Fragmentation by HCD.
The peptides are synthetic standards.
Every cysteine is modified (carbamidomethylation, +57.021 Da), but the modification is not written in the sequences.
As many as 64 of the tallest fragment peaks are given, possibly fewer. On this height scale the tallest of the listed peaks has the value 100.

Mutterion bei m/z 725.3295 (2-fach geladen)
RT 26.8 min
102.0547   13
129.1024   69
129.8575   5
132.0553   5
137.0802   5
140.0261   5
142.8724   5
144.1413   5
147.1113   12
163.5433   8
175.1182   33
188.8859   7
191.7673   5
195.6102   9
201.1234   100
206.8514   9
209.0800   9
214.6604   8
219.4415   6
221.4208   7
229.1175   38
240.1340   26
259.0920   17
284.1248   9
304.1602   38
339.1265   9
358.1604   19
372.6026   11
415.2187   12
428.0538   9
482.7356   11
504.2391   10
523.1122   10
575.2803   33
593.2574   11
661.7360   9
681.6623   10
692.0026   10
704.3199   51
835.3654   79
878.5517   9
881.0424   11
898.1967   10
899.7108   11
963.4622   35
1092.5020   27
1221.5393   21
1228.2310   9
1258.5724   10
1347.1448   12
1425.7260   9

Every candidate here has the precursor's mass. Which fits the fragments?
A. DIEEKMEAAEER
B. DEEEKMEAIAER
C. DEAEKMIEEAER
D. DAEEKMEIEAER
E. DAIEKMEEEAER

Choice A (DIEEKMEAAEER). The counts of b and y ions that match are 11 for A, 2 for B, 3 for C, 3 for D and 3 for E.

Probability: 99%
Explained peaks:
102.05,imm. E
175.12,y_1
201.12,a_2
229.12,b_2
259.09,int EE
304.16,y_2
358.16,b_3
504.24,y_4
575.28,y_5
704.32,y_6
835.37,y_7
963.46,y_8
1092.50,y_9
1221.54,y_10